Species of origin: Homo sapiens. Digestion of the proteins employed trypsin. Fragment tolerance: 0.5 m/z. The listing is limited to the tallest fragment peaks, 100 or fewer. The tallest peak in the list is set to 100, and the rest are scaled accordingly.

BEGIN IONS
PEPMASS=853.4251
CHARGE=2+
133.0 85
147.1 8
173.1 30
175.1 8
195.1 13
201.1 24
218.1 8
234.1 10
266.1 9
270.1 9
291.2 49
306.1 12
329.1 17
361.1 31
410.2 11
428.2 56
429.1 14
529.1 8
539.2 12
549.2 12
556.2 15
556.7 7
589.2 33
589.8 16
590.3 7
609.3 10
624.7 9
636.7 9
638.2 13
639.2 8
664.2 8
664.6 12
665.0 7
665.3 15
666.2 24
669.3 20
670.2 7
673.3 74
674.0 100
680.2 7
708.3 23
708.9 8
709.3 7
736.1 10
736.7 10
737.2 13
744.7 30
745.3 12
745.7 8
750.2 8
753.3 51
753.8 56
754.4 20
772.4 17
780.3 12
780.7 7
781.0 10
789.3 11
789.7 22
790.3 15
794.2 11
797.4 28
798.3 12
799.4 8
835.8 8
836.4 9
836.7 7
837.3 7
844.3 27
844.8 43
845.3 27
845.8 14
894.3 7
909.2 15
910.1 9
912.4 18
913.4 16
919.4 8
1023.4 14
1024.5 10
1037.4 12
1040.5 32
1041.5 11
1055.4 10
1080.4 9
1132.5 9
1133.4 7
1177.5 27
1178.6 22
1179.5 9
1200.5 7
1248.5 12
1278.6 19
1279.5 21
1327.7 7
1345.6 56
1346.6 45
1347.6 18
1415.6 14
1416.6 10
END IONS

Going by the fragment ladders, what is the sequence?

At charge 2+, a precursor m/z of 853.4251 gives a neutral mass of 1704.836 Da.

Reading from the C-terminal end, the y series starts at water plus a proton (19.018):
y1 147.1: +128.1 = K/Q
y2 234.1: +87.0 = S
y3 291.2: +57.1 = G
y4 428.2: +137.0 = H
y5 556.2: +128.0 = K/Q
y6 669.3: +113.1 = L/I
y7 797.4: +128.1 = K/Q
y8 912.4: +115.0 = D
y9 1040.5: +128.1 = K/Q
y10 1177.5: +137.0 = H
y11 1248.5: +71.0 = A
y12 1345.6: +97.1 = P
From the last y ion up to MH+: 360.2 = a gap (residues unknown)

b ions: N-terminus first, starting mass one proton (1.007):
b2 201.1: +200.1 = a gap consistent with A + E, or L/I + S, or T + V
b3 361.1: +160.0 = C(+57.02)
b5 529.1: +168.0 = a gap consistent with A + P
b6 666.2: +137.1 = H
b7 794.2: +128.0 = K/Q
b8 909.2: +115.0 = D
b9 1037.4: +128.2 = K/Q
b11 1278.6: +241.2 = a gap consistent with K/Q + L/I
b12 1415.6: +137.0 = H
How far from the last b ion to MH+ minus water? 272.2 = a gap (residues unknown)

What the steps support is <gap 200.1>C(cam)PAH(K/Q)D(K/Q)L(K/Q)HGS(K/Q); they leave the rest open. Any L could be I.

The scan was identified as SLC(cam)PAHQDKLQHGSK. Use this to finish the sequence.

SL accounts for the 200.1 gap (calc. 200.116).
The whole peptide comes to 1704.837 Da, against 1704.836 measured.

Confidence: confident
Fragment assignments: 147.1 is y1; 234.1 is y2; 291.2 is y3; 428.2 is y4; 556.2 is y5; 669.3 is y6; 797.4 is y7; 912.4 is y8; 1040.5 is y9; 1177.5 is y10; 589.2 is y10(2+); 1248.5 is y11; 1345.6 is y12; 673.3 is y12(2+); 753.8 is y13(2+); 201.1 is b2; 361.1 is b3; 529.1 is b5; 666.2 is b6; 794.2 is b7; 909.2 is b8; 1037.4 is b9; 1278.6 is b11; 1415.6 is b12; 410.2 is y4-18; 539.2 is y5-17; 894.3 is y8-18; 1327.7 is y12-18; 1132.5 is b10-18; 173.1 is a2; 638.2 is a6; 780.3 is b14(2+) or y7-17; 844.8 is precursor-18(2+); 429.1 is y4 13C; 670.2 is y6 13C; 798.3 is y7 13C; 910.1 is b8 13C; 1041.5 is y9 13C; 1178.6 is y10 13C; 1346.6 is y12 13C; 1416.6 is b12 13C